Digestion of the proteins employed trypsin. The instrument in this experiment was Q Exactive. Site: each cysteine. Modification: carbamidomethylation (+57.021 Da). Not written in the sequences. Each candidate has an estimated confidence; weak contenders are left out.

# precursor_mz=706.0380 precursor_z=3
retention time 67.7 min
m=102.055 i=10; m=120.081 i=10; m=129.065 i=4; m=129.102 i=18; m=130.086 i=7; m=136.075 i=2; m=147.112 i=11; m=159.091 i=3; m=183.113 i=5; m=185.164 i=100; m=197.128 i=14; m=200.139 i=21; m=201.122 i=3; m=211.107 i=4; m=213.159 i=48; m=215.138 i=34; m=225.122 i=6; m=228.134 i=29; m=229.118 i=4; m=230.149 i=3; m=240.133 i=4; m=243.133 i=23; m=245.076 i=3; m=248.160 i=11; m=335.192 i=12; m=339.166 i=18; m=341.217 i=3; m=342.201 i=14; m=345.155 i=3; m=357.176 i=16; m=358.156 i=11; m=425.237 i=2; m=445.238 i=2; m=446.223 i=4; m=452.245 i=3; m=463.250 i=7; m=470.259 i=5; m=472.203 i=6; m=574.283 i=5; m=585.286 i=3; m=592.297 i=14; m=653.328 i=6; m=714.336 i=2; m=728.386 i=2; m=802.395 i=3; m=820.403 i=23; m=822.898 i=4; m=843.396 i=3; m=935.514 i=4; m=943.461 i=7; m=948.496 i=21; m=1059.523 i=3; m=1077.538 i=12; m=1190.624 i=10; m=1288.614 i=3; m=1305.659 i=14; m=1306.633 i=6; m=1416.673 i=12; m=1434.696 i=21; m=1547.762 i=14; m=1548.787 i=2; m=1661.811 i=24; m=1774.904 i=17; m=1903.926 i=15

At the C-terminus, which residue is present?
K (lysine).

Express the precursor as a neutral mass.
2115.092 Da, from (m/z − 1.00728) × 3.

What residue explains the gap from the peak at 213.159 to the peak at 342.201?
Peak-to-peak difference 129.042; matches glutamate (E), residue mass 129.043.

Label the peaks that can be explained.
147.112 = y1 +K | 248.160 = y2 +T | 335.192 = y3 +S | 463.250 = y4 +Q | 592.297 = y5 +E | 820.403 = y7 +LD | 948.496 = y8 +K | 1077.538 = y9 +E | 1190.624 = y10 +L | 1305.659 = y11 +D | 653.328 = y11^2 | 1434.696 = y12 +E | 1547.762 = y13 +L | 1661.811 = y14 +N | 1774.904 = y15 +I | 213.159 = b2 +VL | 342.201 = b3 +E | 129.102 = y1-18 | 130.086 = y1-17 | 230.149 = y2-18 | 159.091 = y3-18^2 | 445.238 = y4-18 | 446.223 = y4-17 | 574.283 = y5-18 | 345.155 = y6-18^2 | 802.395 = y7-18 | 1059.523 = y9-18 | 1288.614 = y11-17 | 1416.673 = y12-18 | 822.898 = y14-17^2 | 185.164 = a2 | 200.139 = IN-28 internal | 201.122 = DL-28 internal | 215.138 = LE-28 internal | 225.122 = LE-18 internal | 228.134 = IN internal | 229.118 = DL internal | 243.133 = LE internal | 245.076 = ED internal | 339.166 = EIN-18 internal | 341.217 = INL internal | 357.176 = EIN internal | 470.259 = LEIN internal | 472.203 = NLED internal | 102.055 = imm E

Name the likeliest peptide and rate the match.
VLEINLEDLEKLDEQSTK
Estimated confidence: 99%
Could also be: nothing close

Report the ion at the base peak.
m/z 185.164 represents a2, namely the first 2 residues (VL), charge 1+, minus CO.

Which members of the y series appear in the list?
y1, y2, y3, y4, y5, y7, y8, y9, y10, y11, y12, y13, y14 and y15.

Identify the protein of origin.
ATPase BadF/BadG/BcrA/BcrD type domain-containing protein (HMPREF9195_01435, A0AA87TER3, Treponema medium), residues 142 to 159.